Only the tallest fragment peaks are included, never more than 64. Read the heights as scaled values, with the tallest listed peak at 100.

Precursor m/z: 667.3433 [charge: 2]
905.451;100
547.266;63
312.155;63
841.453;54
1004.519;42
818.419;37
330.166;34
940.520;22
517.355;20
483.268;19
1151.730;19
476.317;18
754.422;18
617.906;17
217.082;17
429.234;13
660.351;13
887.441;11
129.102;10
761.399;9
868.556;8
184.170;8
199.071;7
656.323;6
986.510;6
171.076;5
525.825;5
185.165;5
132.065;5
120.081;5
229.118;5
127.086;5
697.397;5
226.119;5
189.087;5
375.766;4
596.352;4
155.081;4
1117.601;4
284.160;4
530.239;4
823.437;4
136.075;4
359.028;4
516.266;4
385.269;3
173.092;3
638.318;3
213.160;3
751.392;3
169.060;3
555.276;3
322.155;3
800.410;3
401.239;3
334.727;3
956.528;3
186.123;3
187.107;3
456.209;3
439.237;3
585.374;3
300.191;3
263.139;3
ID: DTIVSGTLPQRM[Oxidation] [99%]
PTMs: oxidation on M12
Calculated mass: 1332.6708 Da
Precursor error: +1.0 ppm
Intensity explained: 76%
Cleavages seen: 8 of 11
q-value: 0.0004
From protein: Fatty acid synthase (FASN, P49327)
Position in protein: 2077-2088
Peak annotations: 322.155 is y2+, 547.266 is y4+, 660.351 is y5+, 761.399 is y6+, 818.419 is y7+, 905.451 is y8+, 1004.519 is y9+, 1117.601 is y10+, 217.082 is b2+, 330.166 is b3+, 429.234 is b4+, 516.266 is b5+, 483.268 is y4-CH4SO+, 530.239 is y4-NH3+, 596.352 is y5-CH4SO+, 697.397 is y6-CH4SO+, 754.422 is y7-CH4SO+, 800.410 is y7-H2O+, 841.453 is y8-CH4SO+, 887.441 is y8-H2O+, 940.520 is y9-CH4SO+, 986.510 is y9-H2O+, 199.071 is b2-H2O+, 312.155 is b3-H2O+, 555.276 is b6-H2O+, 656.323 is b7-H2O+, 189.087 is a2+, 401.239 is a4+, 185.165 is internal IV-CO, 187.107 is internal VS, 213.160 is internal IV, 226.119 is internal PQ, 300.191 is internal IVS

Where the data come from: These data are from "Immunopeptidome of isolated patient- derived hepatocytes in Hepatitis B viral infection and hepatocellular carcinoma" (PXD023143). The analysed material came from Homo sapiens. Conditions of this sample: extract: HLA-I bound peptides (immunoprecipitation). Enzyme: none (no digestion step). Spectra were acquired by HCD fragmentation; the instrument was Orbitrap Fusion Lumos.